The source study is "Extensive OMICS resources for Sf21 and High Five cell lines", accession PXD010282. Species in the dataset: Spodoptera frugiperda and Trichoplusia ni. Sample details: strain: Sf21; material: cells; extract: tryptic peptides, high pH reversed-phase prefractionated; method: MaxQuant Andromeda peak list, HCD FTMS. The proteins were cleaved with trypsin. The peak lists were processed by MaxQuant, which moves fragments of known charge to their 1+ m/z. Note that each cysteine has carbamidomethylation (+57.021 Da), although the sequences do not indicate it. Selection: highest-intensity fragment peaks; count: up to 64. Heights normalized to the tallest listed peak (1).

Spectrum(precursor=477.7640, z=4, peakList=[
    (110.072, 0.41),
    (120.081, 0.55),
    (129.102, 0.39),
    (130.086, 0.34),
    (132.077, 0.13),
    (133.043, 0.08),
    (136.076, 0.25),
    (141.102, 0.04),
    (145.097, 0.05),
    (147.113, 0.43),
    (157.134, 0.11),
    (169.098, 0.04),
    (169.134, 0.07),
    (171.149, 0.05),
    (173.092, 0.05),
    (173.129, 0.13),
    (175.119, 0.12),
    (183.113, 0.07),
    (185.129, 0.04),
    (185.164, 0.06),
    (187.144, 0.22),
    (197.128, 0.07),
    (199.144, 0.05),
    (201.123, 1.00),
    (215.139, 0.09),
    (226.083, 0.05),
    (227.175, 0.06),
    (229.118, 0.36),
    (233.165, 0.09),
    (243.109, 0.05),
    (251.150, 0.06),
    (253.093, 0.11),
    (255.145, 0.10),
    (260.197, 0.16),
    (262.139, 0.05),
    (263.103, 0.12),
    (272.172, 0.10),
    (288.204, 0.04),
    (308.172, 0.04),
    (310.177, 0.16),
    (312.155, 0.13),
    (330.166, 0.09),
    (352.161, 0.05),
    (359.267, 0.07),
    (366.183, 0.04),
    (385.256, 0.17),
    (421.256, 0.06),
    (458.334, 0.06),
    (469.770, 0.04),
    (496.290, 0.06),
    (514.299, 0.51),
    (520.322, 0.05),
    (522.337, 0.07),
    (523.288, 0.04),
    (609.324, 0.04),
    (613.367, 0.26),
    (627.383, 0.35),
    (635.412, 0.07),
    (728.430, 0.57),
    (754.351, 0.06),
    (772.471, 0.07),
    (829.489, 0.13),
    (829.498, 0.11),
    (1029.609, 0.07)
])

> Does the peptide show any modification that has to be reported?
Modifications to report: none.

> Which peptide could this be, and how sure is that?
1) NQVDHLTATVGHLLVYK (0.99)

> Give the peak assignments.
{"Imm-H": 110.07, "y1-18": 129.10, "y1-17": 130.09, "Imm-Y": 136.08, "y1": 147.11, "b2-17": 226.08, "b2": 243.11, "int GHL": 308.17, "y2": 310.18, "int VDH": 352.16, "int GHLL": 421.26, "y5": 635.41, "y6": 772.47, "y7": 829.49, "y9": 1029.61}

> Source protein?
Dystroglycan 1 (LOC118265744, A0A9R0DNI7, Spodoptera frugiperda), residues 859 to 875 (not unique: other genes encoding it, 1).

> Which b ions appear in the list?
b2.